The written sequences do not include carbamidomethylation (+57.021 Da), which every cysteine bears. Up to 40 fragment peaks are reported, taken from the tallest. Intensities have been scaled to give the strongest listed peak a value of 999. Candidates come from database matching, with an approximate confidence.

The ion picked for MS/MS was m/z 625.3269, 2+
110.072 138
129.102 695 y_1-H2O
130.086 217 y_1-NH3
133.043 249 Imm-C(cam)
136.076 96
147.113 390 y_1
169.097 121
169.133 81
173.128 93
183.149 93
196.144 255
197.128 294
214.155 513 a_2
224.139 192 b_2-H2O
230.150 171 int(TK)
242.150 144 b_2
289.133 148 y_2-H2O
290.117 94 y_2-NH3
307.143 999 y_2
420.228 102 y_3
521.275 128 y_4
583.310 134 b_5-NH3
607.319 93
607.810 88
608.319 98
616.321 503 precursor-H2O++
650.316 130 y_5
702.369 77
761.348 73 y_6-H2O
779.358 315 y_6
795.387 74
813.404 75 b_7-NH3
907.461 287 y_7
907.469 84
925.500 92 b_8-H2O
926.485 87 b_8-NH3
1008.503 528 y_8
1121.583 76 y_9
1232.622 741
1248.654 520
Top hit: QLTKEETICK
Confidence in the match: confident
Calculated monoisotopic mass: 1248.6384 Da
Precursor mass error: +0.7 ppm
Share of listed intensity explained: 68%
Bonds covered: 9 of 9
Source protein: Ankyrin repeat, SAM and basic leucine zipper domain-containing protein 1 (Asz1, Q8VD46)
Taxon: Mus musculus
Observed mass: 1248.639 Da
Peptide ends: one end was not made by the enzyme
Order not shown by the fragments: none

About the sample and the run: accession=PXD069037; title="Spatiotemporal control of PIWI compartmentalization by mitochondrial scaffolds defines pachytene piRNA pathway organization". Taxon: Mus musculus. Digestion was done with trypsin. Measurements were performed with Q Exactive as the instrument. Where isotope peaks gave a fragment's charge, it was converted to its singly charged m/z.